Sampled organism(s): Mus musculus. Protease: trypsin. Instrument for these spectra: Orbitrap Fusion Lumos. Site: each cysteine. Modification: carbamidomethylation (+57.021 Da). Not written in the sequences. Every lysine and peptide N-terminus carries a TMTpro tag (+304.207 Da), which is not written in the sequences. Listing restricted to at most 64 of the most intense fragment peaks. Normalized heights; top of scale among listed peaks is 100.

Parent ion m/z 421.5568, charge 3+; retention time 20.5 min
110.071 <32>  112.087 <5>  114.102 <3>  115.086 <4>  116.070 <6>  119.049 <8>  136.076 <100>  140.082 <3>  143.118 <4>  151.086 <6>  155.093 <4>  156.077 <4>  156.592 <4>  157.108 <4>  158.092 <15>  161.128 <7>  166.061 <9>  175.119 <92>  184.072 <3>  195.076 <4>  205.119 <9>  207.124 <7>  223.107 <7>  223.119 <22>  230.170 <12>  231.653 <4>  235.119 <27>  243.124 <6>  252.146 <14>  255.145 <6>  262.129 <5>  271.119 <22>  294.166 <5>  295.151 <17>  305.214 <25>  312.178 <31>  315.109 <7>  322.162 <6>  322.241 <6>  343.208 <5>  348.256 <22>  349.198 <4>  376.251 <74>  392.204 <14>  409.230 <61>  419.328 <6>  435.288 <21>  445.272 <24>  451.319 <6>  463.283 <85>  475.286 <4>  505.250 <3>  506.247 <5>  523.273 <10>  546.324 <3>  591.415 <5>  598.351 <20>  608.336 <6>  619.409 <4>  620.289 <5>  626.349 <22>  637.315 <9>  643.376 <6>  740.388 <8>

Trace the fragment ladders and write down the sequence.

The precursor has m/z 421.5568 and charge 3+, which gives a neutral mass of 1261.649 Da.

For the y series, read from the C-terminus and start from water plus a proton (19.018):
y1 175.119: +156.101 = R
y2 312.178: +137.059 = H
y3 409.230: +97.052 = P
y4 523.273: +114.043 = N
y5 637.315: +114.042 = N
End of the y ladder to MH+: 625.34 = a gap of unknown composition

b series read N-terminus first; origin at a proton (1.007):
b1 376.251: +375.244 = A with the terminal +304.21
b2 463.283: +87.032 = S
b3 626.349: +163.066 = Y
b4 740.388: +114.039 = N

ASYNNPHR is the matched peptide, and its calculated mass is 1261.649 Da.

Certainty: very high, 99%
Identified fragments:
mz,ion
110.071,immonium H
112.087,immonium R-NH3
136.076,immonium Y
156.592,y_2 2+
157.108,y_1-H2O
158.092,y_1-NH3
175.119,y_1
205.119,y_3 2+
207.124,int(PH-CO)
235.119,int(PH)
294.166,y_2-H2O
295.151,y_2-NH3
305.214,intact tag
312.178,y_2
348.256,a_1
376.251,b_1
392.204,y_3-NH3
409.230,y_3
435.288,a_2
445.272,b_2-H2O
463.283,b_2
506.247,y_4-NH3
523.273,y_4
598.351,a_3
608.336,b_3-H2O
620.289,y_5-NH3
626.349,b_3
637.315,y_5
740.388,b_4